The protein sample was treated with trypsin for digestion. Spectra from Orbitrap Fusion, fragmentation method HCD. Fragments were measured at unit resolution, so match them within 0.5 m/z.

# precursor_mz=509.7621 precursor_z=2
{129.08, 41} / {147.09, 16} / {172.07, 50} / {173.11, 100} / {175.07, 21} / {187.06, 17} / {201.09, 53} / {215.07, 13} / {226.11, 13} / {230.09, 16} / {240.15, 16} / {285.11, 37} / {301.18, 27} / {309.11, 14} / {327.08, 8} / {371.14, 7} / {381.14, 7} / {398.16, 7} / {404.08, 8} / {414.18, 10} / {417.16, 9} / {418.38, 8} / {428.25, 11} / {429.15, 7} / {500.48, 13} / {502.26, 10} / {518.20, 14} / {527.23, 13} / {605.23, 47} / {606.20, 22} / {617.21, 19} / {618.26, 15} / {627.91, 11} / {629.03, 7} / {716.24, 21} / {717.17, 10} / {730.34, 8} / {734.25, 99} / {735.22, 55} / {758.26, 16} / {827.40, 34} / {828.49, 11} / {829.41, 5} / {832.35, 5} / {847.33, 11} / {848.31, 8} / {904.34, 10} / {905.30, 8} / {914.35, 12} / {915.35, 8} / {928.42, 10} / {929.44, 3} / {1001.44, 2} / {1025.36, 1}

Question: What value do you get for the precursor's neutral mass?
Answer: 1017.510 Da. Working: subtract the proton mass 1.00728 from the m/z, then multiply by 2.

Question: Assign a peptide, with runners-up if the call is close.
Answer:
1. NGIESTLER | 99%

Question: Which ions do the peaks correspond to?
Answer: 175.07 y1, 417.16 y3, 518.20 y4, 605.23 y5, 734.25 y6, 847.33 y7, 904.34 y8, 172.07 b2, 285.11 b3, 414.18 b4, 606.20 y5 M+1, 735.22 y6 M+1

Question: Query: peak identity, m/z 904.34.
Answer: The peak at m/z 904.34 belongs to y8, i.e. the last 8 residues (GIESTLER), charge 1+.

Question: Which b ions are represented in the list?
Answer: b2, b3 and b4.

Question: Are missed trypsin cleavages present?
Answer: It has none.